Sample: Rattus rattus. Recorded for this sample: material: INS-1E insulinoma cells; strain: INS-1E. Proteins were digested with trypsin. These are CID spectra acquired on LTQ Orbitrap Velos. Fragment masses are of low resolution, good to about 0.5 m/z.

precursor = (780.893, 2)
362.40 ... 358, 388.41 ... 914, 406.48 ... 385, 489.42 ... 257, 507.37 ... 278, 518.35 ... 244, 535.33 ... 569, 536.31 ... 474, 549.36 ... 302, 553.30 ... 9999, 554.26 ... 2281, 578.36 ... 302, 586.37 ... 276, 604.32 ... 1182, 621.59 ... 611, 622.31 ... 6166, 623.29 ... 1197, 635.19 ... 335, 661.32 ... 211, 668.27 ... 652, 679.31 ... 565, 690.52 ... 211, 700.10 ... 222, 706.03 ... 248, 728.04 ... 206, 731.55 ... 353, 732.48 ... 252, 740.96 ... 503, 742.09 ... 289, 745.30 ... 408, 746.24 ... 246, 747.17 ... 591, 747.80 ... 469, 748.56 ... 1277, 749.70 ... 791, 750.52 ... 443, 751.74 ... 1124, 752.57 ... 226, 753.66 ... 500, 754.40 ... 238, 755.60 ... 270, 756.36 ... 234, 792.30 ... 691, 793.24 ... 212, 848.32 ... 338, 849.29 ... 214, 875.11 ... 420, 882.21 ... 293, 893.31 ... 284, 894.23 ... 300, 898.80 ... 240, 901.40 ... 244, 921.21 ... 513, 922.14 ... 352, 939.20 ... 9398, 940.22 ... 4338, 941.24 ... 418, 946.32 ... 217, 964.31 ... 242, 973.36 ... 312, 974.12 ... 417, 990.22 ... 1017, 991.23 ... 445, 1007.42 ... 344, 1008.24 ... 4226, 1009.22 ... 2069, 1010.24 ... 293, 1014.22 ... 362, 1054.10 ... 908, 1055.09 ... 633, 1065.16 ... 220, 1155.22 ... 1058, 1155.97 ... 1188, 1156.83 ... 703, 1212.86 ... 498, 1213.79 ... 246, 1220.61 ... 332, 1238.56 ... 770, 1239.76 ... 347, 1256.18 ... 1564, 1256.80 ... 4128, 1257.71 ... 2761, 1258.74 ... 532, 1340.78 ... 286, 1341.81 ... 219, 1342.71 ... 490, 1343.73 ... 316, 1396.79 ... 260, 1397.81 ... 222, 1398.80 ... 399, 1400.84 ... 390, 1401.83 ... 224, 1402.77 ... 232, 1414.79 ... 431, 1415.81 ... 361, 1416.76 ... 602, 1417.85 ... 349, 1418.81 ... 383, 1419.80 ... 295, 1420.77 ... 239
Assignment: [+304.2054]-TTDGLTN[+0.9840]GFSSR - 99%
Molecular formula: C58[13C]7H105N18[15N]O25 | Theoretical neutral mass: 1559.7734 Da | Bonds covered: 7 of 11 | Order taken from the database: G8-R12
Peak labels: {"y5": 553.30, "y5 13C": 554.26, "b3-H2O": 604.32, "b3": 622.31, "b3 13C": 623.29, "b4-H2O": 661.32, "y6": 668.27, "b4": 679.31, "b5": 792.30, "b5 13C": 793.24, "y8": 882.21, "b6": 893.31, "y9": 939.20, "y9 13C": 940.22, "b7-H2O": 990.22, "b7": 1008.24, "b7 13C": 1009.22, "y10": 1054.10, "y10 13C": 1055.09, "y11": 1155.22}